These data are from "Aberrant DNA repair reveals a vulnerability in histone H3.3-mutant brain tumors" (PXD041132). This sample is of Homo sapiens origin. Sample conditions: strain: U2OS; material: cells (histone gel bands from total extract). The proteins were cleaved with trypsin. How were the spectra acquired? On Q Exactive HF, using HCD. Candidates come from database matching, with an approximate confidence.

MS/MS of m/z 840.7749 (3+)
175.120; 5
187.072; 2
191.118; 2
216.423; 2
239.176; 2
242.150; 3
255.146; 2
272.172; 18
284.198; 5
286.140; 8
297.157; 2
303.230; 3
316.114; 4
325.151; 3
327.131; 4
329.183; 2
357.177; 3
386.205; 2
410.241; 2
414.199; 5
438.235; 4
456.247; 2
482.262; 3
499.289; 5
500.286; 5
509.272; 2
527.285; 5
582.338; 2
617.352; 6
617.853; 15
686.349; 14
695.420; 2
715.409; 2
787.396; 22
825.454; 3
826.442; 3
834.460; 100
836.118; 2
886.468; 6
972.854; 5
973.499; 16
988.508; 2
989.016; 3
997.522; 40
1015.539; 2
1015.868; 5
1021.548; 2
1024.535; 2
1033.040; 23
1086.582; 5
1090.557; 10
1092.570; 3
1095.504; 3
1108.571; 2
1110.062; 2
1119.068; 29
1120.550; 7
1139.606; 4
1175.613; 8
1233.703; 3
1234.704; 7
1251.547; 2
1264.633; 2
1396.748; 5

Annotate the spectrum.
y1 +R at 175.120, y2 +P at 272.172, y4 +VE at 500.286, y6 +GE at 686.349, y7 +T at 787.396, y8 +V at 886.468, y9 +S at 973.499, y10 +L at 1086.582, y16^2+ at 834.460, y19^2+ +PND at 997.522, y20^2+ +A at 1033.040, y21^2+ +D at 1090.557, y22^2+ +G at 1119.068, y23^2+ +L at 1175.613, b3 +GLL at 284.198, b5 +GD at 456.247, b6 +A at 527.285, y2-NH3 at 255.146, y14-H2O at 1396.748, y16-H2O^2+ at 825.454, y19-H2O^2+ at 988.508, y19-NH3^2+ at 989.016, y20-NH3^2+ at 1024.535, y22-H2O^2+ at 1110.062, b5-H2O at 438.235, b6-H2O at 509.272, a6 at 499.289, DA internal at 187.072, LGD internal at 286.140, PND internal at 327.131, GGTL internal at 329.183, LGDA internal at 357.177, PRGGTL internal at 582.338

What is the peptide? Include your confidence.
GLLGDAPNDPRGGTLLSVTGEVEPR [99%]

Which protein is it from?
Cleavage stimulation factor subunit 2 (CSTF2, P33240), residues 320 to 344; it is shared, with other genes numbering 1.